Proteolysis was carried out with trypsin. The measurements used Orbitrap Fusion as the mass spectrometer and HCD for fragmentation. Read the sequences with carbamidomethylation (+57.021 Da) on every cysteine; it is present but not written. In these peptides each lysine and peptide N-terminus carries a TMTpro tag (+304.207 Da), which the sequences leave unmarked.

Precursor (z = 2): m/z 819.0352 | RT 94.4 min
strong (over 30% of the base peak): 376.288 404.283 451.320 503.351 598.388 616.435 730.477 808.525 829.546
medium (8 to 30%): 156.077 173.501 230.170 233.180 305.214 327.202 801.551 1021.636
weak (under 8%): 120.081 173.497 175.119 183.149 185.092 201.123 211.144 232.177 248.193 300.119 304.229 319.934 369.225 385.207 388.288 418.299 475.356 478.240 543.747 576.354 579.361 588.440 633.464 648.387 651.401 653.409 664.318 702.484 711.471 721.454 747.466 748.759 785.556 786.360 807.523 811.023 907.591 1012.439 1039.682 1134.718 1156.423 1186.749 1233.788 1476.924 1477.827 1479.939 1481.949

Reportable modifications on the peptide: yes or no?
None.

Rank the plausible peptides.
VVINVPIFK, probability 99%

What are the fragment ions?
y1 (451.32), y2 (598.39), y3 (711.47), y4 (808.53), y5 (907.59), y6 (1021.64), y7 (1134.72), y8 (1233.79), b1 (404.28), b2 (503.35), b3 (616.44), b4 (730.48), b5 (829.55), b7 (1039.68), b8 (1186.75), a1 (376.29), a2 (475.36), a3 (588.44), a4 (702.48), a5 (801.55), int. PI-CO (183.15), int. PI (211.14), int. VIN (327.20), immonium F (120.08), cleaved tag (305.21)

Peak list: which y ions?
y1, y2, y3, y4, y5, y6, y7 and y8.

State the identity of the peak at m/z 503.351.
m/z 503.351 = b2; the first 2 residues (VV), charge 1+.

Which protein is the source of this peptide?
Glutamate--cysteine ligase catalytic subunit (Gclc, P19468), residues 201 to 209.

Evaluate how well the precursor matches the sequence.
The error is -0.9 ppm relative to the theoretical m/z of 819.0359.